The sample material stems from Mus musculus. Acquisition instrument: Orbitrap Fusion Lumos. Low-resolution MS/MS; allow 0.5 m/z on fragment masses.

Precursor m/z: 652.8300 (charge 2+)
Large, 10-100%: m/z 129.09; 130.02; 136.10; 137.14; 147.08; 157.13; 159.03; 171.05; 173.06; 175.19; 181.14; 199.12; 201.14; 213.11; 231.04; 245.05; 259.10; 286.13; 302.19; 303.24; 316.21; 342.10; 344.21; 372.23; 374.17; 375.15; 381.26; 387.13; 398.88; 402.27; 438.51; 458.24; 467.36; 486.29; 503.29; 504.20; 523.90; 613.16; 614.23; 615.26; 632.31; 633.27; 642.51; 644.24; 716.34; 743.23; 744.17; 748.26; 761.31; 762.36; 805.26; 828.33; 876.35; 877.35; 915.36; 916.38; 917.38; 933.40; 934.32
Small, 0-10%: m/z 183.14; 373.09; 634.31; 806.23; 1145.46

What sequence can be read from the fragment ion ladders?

The precursor's neutral mass is 1303.645 Da, given m/z 652.8300 and charge 2+.

y series (read from the C-terminus; start 19.018, water plus a proton):
y1 147.08: +128.06 = K/Q
y2 303.24: +156.16 = R
y3 402.27: +99.03 = V
y4 503.29: +101.02 = T
y5 632.31: +129.02 = E
y6 761.31: +129.00 = E
y7 876.35: +115.04 = D
y8 933.40: +57.05 = G
MH+ - last y ion: 371.25 = a gap of unknown composition

b ions, from the N-terminus, starting at a proton (1.007):
b2 259.10: +258.09 = a mass that would fit E + E
b3 372.23: +113.13 = L/I

Result: [gap 258.09]LGDEETVR(K/Q), incomplete where a mass is shown. Leu and Ile weigh the same, so both are written L.

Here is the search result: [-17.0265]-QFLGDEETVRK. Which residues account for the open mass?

[-17.0265]-QF weighs 258.100, for the gap of 258.09.
Its calculated mass is 1303.641 Da, and the precursor gives 1303.645.

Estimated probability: 99%
Ions assigned: 129.09 y1-H2O+; 147.08 y1+; 231.04 a2+; 259.10 b2+; 286.13 y2-NH3+; 303.24 y2+; 344.21 a3+; 372.23 b3+; 373.09 b3+ isotope; 381.26 y6++; 402.27 y3+; 467.36 y8++; 486.29 y4-NH3+; 503.29 y4+; 523.90 y9++; 632.31 y5+; 761.31 y6+; 762.36 y6+ isotope; 876.35 y7+; 877.35 y7+ isotope; 916.38 y8-NH3+; 917.38 y8-NH3+ isotope; 933.40 y8+; 934.32 y8+ isotope